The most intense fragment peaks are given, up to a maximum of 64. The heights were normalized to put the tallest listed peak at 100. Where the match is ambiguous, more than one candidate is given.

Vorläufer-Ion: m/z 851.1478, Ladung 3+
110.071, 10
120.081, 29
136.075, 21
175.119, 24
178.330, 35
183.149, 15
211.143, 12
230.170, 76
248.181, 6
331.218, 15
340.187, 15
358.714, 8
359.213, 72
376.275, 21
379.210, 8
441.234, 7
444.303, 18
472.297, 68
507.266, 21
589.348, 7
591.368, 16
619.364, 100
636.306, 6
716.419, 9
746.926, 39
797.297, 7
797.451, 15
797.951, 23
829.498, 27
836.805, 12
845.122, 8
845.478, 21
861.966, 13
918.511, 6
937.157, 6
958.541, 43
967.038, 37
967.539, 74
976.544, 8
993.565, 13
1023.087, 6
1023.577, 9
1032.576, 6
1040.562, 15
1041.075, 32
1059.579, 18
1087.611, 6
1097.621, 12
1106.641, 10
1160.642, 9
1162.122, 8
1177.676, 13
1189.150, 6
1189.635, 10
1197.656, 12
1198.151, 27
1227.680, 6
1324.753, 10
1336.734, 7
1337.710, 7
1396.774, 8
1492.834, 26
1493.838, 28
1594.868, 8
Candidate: (tmt)-EIFPLETPAFAIK(tmt)EQGFR (0.99)
Modifications: a TMT 6/10/11-plex tag on the N-terminus and a TMT 6/10/11-plex tag on K13; Monoisotopic mass: 2550.4252 Da; Explained intensity: 77%; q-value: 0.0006; From protein: GMP synthase [glutamine-hydrolyzing] (GMPS, P49915); Taxon: Homo sapiens
Fragment matches:
175.119,y1
379.210,y3
507.266,y4
636.306,y5
993.565,y6
1106.641,y7
1177.676,y8
589.348,y8^2+
1324.753,y9
1492.834,y11
746.926,y11^2+
797.451,y12^2+
861.966,y13^2+
918.511,y14^2+
967.038,y15^2+
1040.562,y16^2+
359.213,b1
472.297,b2
619.364,b3
716.419,b4
829.498,b5
958.541,b6
1059.579,b7
1227.680,b9
1023.087,b14^2+
1189.150,b17^2+
976.544,y6-NH3
1160.642,y8-NH3
331.218,a1
444.303,a2
591.368,a3
845.478,precursor-NH3^3+
183.149,int PL-CO
211.143,int PL
340.187,int PLE
441.234,int PLET
120.081,imm(F)
230.170,whole tag
797.951,y12^2+ iso1
967.539,y15^2+ iso1
1493.838,y11 iso1

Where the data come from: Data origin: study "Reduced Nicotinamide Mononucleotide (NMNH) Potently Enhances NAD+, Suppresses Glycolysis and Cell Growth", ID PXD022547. Taxon: Homo sapiens. Sample conditions: material: cultured cells. The protease here was trypsin. Setup: Orbitrap Fusion Lumos, HCD.